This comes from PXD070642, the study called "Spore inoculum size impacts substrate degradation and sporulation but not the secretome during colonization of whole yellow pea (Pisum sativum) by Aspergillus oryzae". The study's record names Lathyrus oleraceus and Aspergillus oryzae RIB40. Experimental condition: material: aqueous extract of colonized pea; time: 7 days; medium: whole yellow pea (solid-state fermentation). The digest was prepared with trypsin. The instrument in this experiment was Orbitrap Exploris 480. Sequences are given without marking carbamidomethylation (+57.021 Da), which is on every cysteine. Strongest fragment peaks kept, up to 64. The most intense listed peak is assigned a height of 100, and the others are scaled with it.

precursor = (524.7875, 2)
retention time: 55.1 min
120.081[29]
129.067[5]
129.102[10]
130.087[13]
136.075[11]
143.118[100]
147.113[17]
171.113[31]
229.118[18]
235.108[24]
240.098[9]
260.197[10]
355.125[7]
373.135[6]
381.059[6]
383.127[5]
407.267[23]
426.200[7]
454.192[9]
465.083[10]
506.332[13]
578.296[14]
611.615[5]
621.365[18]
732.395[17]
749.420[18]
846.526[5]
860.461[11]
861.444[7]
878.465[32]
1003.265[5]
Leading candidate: GLEQDVFLK, secure, 99%
Formula: C48H77N11O15; Explained intensity: 73%; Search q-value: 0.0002; Taxon: Aspergillus oryzae
Marked peaks:
147.113,y1
260.197,y2
407.267,y3
506.332,y4
621.365,y5
749.420,y6
878.465,y7
171.113,b2
129.102,y1-18
130.087,y1-17
732.395,y6-17
860.461,y7-18
861.444,y7-17
143.118,a2
355.125,internal EQD-18
373.135,internal EQD
120.081,imm F